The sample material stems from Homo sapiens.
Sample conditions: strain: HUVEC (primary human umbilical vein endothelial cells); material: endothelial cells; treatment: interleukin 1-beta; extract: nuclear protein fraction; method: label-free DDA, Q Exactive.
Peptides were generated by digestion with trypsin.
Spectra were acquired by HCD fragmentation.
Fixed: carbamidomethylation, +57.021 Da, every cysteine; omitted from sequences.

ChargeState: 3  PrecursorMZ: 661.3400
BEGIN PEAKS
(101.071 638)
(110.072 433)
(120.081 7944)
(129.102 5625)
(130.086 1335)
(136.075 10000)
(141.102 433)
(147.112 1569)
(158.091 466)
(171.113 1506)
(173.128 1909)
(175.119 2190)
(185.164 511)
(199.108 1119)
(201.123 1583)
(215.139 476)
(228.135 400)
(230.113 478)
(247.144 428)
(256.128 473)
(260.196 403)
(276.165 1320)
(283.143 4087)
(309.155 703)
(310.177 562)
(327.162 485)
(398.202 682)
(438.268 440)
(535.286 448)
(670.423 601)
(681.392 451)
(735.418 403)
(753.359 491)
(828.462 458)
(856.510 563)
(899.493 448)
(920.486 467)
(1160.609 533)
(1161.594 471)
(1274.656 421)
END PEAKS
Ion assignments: {"y1": 147.112, "y2": 310.177, "y3": 438.268, "y5": 681.392, "y6": 828.462, "y7": 899.493, "y9": 1161.594, "y10": 1274.656, "y1-H2O": 129.102, "y1-NH3": 130.086, "y4-H2O": 535.286, "a2": 283.143, "int. PT-CO": 171.113, "int. PT": 199.108, "int. TQ": 230.113, "int. PTQA": 398.202, "Q immonium": 101.071, "F immonium": 120.081, "Y immonium": 136.075}
Candidate: YFPTQALN[Deamidated]FAFKDKYK (75%); else YFPTQ[Deamidated]ALNFAFKDKYK (25%)
Positional isomers that this scan does not fully resolve.